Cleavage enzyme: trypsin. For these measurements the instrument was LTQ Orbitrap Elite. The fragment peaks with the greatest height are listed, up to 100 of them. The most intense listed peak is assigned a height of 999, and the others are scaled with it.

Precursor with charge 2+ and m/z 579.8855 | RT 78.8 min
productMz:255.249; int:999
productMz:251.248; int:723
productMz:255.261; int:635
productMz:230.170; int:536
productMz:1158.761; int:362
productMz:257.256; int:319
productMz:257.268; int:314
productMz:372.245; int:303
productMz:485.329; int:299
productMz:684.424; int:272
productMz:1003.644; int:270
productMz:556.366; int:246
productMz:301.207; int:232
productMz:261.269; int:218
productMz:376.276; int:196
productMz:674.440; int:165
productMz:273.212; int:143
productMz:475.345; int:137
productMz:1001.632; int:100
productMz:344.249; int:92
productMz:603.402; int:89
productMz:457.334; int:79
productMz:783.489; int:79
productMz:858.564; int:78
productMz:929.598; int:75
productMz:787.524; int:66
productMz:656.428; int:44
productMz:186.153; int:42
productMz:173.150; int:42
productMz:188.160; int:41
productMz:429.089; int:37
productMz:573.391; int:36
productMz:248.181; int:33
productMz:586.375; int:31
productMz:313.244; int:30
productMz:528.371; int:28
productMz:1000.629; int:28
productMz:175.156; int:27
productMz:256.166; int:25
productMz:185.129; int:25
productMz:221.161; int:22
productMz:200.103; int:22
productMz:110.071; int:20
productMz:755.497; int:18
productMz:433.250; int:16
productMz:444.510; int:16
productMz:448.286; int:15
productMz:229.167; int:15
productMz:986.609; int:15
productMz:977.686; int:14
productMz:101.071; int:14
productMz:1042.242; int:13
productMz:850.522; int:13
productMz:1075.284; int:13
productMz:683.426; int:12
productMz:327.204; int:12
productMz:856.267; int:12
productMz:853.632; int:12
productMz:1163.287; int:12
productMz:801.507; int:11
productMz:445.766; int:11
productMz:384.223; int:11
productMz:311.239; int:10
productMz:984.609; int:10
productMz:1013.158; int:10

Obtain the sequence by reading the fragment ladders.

Taking the precursor at m/z 579.8855 with its charge of 2+, we get a neutral mass of 1157.756 Da.

y ladder, starting at 19.018 for water plus a proton, read from the C-terminus:
y1 376.276: +357.258 = K(+229.16)
y2 475.345: +99.069 = V
y3 603.402: +128.057 = Q
y4 674.440: +71.038 = A
y5 787.524: +113.084 = L/I
y6 858.564: +71.040 = A
From: last y ion; to: whole peptide (MH+); difference: 300.20 = A with the terminal +229.16

b-ion series, N-terminus onward, starting at 1.007 (a proton):
b1 301.207: +300.200 = A with the terminal +229.16
b2 372.245: +71.038 = A
b3 485.329: +113.084 = L/I
b4 556.366: +71.037 = A
b5 684.424: +128.058 = Q
b6 783.489: +99.065 = V
Difference between MH+ less water and the last b ion: 357.26 = K(+229.16)

The matching sequence is [+229.1629]-AALAQVK[+229.1629], which has a calculated mass of 1157.754 Da. Telling L from I takes more than these masses.

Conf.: near certain
Explained peaks:
101.071 → imm Q
230.170 → intact tag
256.166 → internal-ALA
273.212 → a1
301.207 → b1
344.249 → a2
372.245 → b2
376.276 → y1
384.223 → internal-ALAQ
457.334 → a3
475.345 → y2
485.329 → b3
528.371 → a4
556.366 → b4
586.375 → y3-NH3
603.402 → y3
656.428 → y4-H2O
674.440 → y4
684.424 → b5
755.497 → a6
783.489 → b6
787.524 → y5
858.564 → y6
1158.761 → precursor